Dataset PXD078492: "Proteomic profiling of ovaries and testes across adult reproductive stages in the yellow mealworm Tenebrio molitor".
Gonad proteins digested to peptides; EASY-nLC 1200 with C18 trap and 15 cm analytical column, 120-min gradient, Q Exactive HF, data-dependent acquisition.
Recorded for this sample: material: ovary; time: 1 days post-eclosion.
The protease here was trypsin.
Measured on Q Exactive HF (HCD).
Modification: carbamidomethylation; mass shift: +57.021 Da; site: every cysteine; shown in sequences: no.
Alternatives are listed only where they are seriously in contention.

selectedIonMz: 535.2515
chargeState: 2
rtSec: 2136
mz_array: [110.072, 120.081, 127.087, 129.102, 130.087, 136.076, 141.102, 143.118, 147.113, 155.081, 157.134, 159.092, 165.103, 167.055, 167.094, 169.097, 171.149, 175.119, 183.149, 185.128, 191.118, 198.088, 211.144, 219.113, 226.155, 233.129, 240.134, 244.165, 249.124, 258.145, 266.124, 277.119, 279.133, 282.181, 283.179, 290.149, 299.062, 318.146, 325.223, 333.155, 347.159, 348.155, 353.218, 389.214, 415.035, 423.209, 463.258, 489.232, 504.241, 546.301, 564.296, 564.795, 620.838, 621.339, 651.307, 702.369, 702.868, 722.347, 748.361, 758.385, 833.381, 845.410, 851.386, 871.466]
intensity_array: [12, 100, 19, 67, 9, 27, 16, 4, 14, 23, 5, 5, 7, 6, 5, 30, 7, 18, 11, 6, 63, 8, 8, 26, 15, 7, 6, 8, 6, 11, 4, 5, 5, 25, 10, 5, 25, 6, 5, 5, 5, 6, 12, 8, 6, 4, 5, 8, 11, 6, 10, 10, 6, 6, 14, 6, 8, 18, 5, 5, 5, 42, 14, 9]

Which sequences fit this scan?
1. AFEAFDNQK (0.99)

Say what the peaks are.
- immonium F, 120.081
- y1-H2O, 129.102
- y1-NH3, 130.087
- y1, 147.113
- a2, 191.118
- b2, 219.113
- y2-NH3, 258.145
- b3, 348.155
- y3, 389.214
- y4, 504.241
- y5, 651.307
- y6, 722.347
- y7-H2O, 833.381
- y7, 851.386

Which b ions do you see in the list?
b2 and b3.